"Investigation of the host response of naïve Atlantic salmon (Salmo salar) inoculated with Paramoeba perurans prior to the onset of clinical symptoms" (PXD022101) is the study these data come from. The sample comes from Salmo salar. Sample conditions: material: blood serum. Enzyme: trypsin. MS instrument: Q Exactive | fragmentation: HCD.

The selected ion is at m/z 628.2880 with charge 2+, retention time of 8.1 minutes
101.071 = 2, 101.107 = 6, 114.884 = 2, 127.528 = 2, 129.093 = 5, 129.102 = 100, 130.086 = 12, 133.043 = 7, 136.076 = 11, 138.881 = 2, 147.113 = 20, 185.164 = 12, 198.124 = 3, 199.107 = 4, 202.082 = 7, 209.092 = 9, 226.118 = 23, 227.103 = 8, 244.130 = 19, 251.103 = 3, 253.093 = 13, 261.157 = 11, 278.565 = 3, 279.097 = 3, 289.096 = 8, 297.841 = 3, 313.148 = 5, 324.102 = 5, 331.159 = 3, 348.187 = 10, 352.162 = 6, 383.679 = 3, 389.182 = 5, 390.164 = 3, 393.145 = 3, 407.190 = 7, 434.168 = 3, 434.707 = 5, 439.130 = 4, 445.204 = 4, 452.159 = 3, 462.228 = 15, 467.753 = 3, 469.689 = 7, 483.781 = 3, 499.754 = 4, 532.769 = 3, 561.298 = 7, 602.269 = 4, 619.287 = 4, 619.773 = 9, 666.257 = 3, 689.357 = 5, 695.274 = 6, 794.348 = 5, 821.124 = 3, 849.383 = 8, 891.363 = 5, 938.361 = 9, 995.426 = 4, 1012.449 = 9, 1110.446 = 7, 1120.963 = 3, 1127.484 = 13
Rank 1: KDYC(+57.02)QVNSNK
Confidence: near certain, 99%
Not ruled out: -
Mods: carbamidomethylation on C4
Molecular formula: C51H82N16O19S
Theoretical neutral mass: 1254.5663 Da
Precursor error: -3.9 ppm
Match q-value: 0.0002
Observed mass: 1254.561 Da
Peak labels: 101.071 = Imm-Q, 101.107 = a1, 129.102 = y1-H2O, 130.086 = y1-NH3, 133.043 = Imm-C(cam), 136.076 = Imm-Y, 147.113 = y1, 202.082 = int(NS), 226.118 = b2-H2O, 227.103 = b2-NH3, 244.130 = b2, 251.103 = int(DY-CO), 261.157 = y2, 279.097 = int(DY), 289.096 = int(C(+57.02)Q), 324.102 = int(YC(+57.02)), 331.159 = y3-NH3, 348.187 = y3, 389.182 = b3-H2O, 390.164 = b3-NH3, 407.190 = b3, 439.130 = int(DYC(+57.02)), 445.204 = y4-NH3, 452.159 = int(YC(+57.02)Q), 462.228 = y4, 561.298 = y5, 619.287 = parent-H2O 2+, 619.773 = parent-NH3 2+, 689.357 = y6, 695.274 = b5, 794.348 = b6, 849.383 = y7, 891.363 = b7-NH3, 995.426 = b8, 1012.449 = y8, 1110.446 = y9-NH3, 1127.484 = y9